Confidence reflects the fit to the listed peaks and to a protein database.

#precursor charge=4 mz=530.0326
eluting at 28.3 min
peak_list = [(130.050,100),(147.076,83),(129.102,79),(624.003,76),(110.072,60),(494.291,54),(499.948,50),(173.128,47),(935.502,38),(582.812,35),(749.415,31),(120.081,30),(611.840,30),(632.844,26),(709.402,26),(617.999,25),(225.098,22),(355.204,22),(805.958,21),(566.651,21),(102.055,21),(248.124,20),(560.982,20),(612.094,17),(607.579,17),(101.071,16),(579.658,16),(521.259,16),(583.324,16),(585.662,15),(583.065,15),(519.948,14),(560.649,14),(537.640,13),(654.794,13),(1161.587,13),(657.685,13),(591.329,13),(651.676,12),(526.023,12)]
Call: HSKKEVPIHRVADISGDTQ
Match probability: 90%
Close rivals: none
Molecular formula: C90H149N29O30 | Calculated monoisotopic mass: 2116.1025 Da | Share of listed intensity explained: 55% | Protein: Staphylococcal nuclease domain-containing protein 1 (SND1, Q7KZF4) | Species: Homo sapiens | Observed mass: 2116.101 Da | Residues whose order the peaks leave open: H1-S2, K3-V6, P7-D13
Assignments:
101.071	Q immonium
102.055	E immonium
110.072	H immonium
130.050	y(1)-NH3
147.076	y(1)
225.098	b(2)
248.124	y(2)
355.204	b(6)++
499.948	b(13)+++
537.640	b(14)+++
566.651	b(15)+++
585.662	b(16)+++
624.003	b(17)+++
657.685	b(18)+++
709.402	b(6)
749.415	b(13)++
805.958	b(14)++
935.502	b(17)++

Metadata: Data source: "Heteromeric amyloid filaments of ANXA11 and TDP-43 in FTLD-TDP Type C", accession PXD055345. Source organism: Homo sapiens. Sample details: material: prefrontal cortex, sarkosyl-insoluble filament extract; clinical group: FTLD-TDP type C; extract: sarkosyl-insoluble, chymotrypsin digest; fraction: 3. Digestion protease: chymotrypsin. Spectra were acquired by HCD fragmentation; the instrument was Q Exactive Plus.